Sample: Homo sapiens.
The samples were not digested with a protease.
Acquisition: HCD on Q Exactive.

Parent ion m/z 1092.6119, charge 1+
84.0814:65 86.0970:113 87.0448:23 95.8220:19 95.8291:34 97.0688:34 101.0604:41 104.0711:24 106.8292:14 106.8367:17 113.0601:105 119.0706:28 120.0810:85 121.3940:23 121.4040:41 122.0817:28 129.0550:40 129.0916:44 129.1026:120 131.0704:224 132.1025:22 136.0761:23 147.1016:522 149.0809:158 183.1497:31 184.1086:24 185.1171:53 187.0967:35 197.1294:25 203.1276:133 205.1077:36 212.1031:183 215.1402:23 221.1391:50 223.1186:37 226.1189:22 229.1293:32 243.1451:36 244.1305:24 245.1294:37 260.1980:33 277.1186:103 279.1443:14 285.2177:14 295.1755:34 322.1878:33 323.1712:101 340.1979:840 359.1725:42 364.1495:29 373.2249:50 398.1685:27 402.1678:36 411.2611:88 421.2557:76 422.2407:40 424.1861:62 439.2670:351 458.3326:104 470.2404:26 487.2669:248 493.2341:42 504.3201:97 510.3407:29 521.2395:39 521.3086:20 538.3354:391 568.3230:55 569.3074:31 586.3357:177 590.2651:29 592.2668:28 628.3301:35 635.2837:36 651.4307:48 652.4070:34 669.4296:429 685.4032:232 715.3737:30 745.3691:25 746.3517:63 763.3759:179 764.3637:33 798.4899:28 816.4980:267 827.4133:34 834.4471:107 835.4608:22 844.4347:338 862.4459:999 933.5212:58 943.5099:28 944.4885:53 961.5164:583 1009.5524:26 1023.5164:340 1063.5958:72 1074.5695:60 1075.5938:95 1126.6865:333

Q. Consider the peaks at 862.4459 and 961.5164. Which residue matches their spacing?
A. The spacing of 99.0705 matches valine (V), whose residue mass is 99.0684.

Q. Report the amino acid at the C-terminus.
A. Residue: leucine or isoleucine (L/I).

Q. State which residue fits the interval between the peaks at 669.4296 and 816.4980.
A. The observed gap, 147.0684, agrees with the residue mass of phenylalanine (F), 147.0684.

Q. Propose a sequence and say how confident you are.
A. FEFPNKVVL, 99%

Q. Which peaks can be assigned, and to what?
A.
imm(K-NH3)	84.0814
imm(L/I)	86.0970
imm(F)	120.0810
y1	132.1025
b2	277.1186
internal PNK	340.1979
internal FPN	359.1725
b3	424.1861
internal PNKV	439.2670
y4	458.3326
internal FPNK	487.2669
b4	521.2395
internal PNKVV	538.3354
b5	635.2837
y6-NH3	652.4070
y6	669.4296
b6-H2O	745.3691
b6-NH3	746.3517
b6	763.3759
y7	816.4980
a7	834.4471
b7-H2O	844.4347
b7	862.4459
a8	933.5212
b8-H2O	943.5099
b8-NH3	944.4885
b8	961.5164
precursor-NH3	1075.5938

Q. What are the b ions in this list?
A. b2, b3, b4, b5, b6, b7 and b8.

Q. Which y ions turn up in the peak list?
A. y1, y4, y6 and y7.